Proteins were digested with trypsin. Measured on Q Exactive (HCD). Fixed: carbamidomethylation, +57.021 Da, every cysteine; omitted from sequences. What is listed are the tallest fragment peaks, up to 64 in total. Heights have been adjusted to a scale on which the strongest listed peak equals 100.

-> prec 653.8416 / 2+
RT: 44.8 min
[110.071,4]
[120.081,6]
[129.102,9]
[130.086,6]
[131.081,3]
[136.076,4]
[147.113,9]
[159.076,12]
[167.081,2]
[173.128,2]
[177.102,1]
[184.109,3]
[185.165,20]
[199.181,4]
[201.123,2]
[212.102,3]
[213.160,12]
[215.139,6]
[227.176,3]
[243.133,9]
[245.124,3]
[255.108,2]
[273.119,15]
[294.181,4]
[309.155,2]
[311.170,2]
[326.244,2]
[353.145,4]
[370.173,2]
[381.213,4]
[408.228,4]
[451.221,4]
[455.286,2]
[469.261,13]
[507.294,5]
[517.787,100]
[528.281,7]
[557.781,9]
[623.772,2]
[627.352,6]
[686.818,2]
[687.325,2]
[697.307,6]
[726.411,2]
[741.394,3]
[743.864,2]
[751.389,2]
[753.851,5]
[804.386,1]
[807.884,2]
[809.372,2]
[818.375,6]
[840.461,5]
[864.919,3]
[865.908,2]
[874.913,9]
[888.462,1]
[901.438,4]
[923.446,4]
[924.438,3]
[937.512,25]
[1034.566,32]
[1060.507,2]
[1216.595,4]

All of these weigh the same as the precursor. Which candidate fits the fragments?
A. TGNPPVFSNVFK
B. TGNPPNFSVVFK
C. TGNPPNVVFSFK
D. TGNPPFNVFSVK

Option C. Ion matches (b and y): 12 for A, 11 for B, 14 for C and 9 for D.

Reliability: 99%
What each peak is: 147.113 (y1), 294.181 (y2), 381.213 (y3), 528.281 (y4), 627.352 (y5), 726.411 (y6), 840.461 (y7), 937.512 (y8), 469.261 (y8²⁺), 1034.566 (y9), 517.787 (y9²⁺), 159.076 (b2), 273.119 (b3), 370.173 (b4), 129.102 (y1-H2O), 130.086 (y1-NH3), 255.108 (b3-H2O), 353.145 (b4-NH3), 131.081 (a2), 245.124 (a3), 184.109 (NP-CO internal), 212.102 (NP internal), 309.155 (NPP internal), 311.170 (PNV internal), 507.294 (PPNVV internal), 120.081 (imm. F)